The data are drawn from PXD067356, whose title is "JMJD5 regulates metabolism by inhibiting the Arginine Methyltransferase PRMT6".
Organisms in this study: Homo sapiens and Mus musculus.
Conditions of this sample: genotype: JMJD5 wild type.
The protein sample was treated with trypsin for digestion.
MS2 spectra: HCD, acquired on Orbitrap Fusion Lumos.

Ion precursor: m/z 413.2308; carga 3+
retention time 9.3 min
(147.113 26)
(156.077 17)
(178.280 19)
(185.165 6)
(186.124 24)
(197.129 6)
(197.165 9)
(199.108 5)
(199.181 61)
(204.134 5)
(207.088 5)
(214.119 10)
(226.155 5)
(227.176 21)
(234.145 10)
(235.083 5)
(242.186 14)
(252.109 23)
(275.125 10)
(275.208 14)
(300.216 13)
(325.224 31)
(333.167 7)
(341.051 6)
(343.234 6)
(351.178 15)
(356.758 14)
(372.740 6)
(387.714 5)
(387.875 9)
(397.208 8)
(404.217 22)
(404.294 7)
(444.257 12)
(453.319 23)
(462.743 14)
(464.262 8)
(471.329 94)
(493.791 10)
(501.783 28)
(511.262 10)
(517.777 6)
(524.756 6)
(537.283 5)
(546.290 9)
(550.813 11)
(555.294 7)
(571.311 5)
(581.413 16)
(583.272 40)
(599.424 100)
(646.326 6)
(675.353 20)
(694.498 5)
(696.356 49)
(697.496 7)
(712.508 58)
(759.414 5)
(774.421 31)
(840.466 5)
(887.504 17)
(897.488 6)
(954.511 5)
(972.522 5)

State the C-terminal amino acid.
K = lysine.

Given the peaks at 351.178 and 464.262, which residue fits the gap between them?
A difference of 113.084 is observed; it matches leucine or isoleucine (L/I), residue mass 113.084.

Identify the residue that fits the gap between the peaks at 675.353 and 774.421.
gap=99.068; residue=valine (V); residue mass=99.068

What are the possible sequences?
HNVIVGRNGSGK (confidence 99%)

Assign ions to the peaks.
ion	m/z
y1	147.113
y2	204.134
y7	675.353
y8	774.421
y8^2	387.714
y9	887.504
y9^2	444.257
y10^2	493.791
y11^2	550.813
b2	252.109
b3	351.178
b4	464.262
b10^2	517.777
b11^2	546.290
y2-H2O	186.124
b2-NH3	235.083
b3-H2O	333.167
b11-H2O^2	537.283

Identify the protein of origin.
Structural maintenance of chromosomes protein 3 (SMC3, Q9UQE7, Homo sapiens), residues 27 to 38 (other genes whose proteins hold it: 1).

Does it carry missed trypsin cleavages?
The missed-cleavage count is 1, with no cut after R7.